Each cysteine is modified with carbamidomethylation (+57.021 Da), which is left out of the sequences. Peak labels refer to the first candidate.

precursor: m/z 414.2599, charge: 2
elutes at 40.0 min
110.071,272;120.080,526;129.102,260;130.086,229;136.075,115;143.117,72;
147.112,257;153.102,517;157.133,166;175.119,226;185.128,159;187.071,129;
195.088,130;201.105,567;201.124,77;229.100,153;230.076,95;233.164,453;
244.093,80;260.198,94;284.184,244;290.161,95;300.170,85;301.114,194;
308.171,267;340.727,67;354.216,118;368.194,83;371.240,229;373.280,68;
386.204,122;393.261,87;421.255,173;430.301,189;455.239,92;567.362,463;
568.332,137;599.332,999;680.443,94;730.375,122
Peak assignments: 110.071 -> imm. H; 120.080 -> imm. F; 129.102 -> y1-H2O; 130.086 -> y1-NH3; 147.112 -> y1; 233.164 -> a2; 260.198 -> y2; 284.184 -> y5++; 308.171 -> int(IHG); 340.727 -> y6++; 373.280 -> y3; 421.255 -> int(IHGL); 430.301 -> y4; 455.239 -> b4; 567.362 -> y5; 680.443 -> y6
Match: FIHGLIK (prob. 0.99)
PTMs: none | Monoisotopic mass: 826.5065 Da | Precursor mass error: -1.5 ppm | Matched intensity: 44% | Cleavages seen: 6 of 6 | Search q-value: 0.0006 | Source protein: ATP-dependent RNA helicase DHX30 (DHX30, Q7L2E3) | Residues: 974-980

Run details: The sample material stems from Homo sapiens. The protease here was trypsin. Acquisition instrument: Orbitrap Fusion Lumos.